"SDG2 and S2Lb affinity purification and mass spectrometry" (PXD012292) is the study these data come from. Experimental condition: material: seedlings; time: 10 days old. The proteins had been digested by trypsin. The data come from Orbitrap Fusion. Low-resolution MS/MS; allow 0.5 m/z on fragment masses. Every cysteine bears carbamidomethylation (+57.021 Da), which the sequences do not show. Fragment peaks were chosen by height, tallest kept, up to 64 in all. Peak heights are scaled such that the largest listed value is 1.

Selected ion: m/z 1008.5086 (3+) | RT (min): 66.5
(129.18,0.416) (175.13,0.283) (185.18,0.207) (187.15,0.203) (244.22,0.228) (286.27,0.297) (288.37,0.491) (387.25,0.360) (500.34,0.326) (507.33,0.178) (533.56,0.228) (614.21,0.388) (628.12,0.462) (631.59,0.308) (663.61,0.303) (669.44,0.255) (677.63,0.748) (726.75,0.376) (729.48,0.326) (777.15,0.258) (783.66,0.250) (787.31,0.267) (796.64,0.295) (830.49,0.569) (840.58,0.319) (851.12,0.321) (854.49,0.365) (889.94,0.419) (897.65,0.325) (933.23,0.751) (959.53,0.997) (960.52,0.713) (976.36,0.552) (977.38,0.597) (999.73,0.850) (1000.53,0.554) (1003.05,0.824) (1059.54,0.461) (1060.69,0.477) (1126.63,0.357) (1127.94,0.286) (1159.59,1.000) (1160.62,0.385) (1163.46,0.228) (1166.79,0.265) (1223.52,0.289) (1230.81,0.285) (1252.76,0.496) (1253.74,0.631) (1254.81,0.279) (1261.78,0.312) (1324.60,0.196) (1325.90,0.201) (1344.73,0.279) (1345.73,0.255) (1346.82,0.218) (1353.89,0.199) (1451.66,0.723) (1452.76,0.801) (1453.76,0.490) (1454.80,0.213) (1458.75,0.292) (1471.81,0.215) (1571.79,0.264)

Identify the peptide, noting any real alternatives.
KPTEGPQQM[Oxidation]IQVVLNNATVETDNPDLR - secure, 99%

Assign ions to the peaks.
175.13 (y1), 288.37 (y2), 500.34 (y4), 507.33 (b9 2+), 614.21 (y5), 628.12 (b11 2+), 677.63 (b12 2+), 726.75 (b13 2+), 729.48 (y6), 783.66 (b14 2+), 830.49 (y7), 840.58 (b15 2+), 897.65 (b16 2+), 933.23 (b17 2+), 959.53 (y8), 960.52 (y8 M+1), 1126.63 (b10), 1159.59 (y10), 1160.62 (y10 M+1), 1230.81 (y11), 1253.74 (b23-H2O 2+), 1344.73 (y12), 1345.73 (y12 M+1), 1452.76 (b13), 1453.76 (b13 M+1), 1458.75 (y13), 1571.79 (y14)

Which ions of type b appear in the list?
b9, b10, b11, b12, b13, b14, b15, b16 and b17.

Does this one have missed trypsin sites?
There are none.

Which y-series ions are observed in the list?
y1, y2, y4, y5, y6, y7, y8, y10, y11, y12, y13 and y14.

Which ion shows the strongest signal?
m/z 1159.59 is identified as y10, representing the last 10 residues (TVETDNPDLR), charge 1+.